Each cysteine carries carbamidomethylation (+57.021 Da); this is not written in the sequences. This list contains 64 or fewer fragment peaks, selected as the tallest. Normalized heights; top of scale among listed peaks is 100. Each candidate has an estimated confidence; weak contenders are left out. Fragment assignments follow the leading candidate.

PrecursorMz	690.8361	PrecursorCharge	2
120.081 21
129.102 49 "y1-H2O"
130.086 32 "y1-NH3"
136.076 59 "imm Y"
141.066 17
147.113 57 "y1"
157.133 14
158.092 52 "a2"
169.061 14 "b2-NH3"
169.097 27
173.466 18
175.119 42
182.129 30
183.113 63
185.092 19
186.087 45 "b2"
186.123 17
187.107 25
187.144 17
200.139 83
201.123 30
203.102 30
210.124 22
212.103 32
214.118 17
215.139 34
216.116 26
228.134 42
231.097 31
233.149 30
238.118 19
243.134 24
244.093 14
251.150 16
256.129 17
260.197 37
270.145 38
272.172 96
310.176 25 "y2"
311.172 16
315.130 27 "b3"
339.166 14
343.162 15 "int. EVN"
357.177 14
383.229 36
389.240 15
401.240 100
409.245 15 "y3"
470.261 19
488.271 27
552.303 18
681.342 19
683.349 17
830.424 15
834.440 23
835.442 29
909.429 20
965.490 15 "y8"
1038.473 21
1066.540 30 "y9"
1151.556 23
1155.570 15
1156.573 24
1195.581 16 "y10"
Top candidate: NAETDEVNVVYK, probability 99%
Modifications: none; Monoisotopic mass: 1379.6569 Da; Intensity explained: 24%; Bonds covered: 6 of 11; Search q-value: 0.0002
Another precursor seems to contribute: QVLENNEYELK (2+), giving 228.134 [b2], 260.197 [y2], 389.240 [y3], 470.261 [b4], 552.303 [y4], 681.342 [y5], 909.429 [y7], 1038.473 [y8], 1151.556 [y9]

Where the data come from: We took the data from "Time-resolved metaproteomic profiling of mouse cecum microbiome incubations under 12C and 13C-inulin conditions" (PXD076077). Digestion protease: trypsin. The peptide ions were fragmented by HCD; the mass spectrometer was Orbitrap Fusion.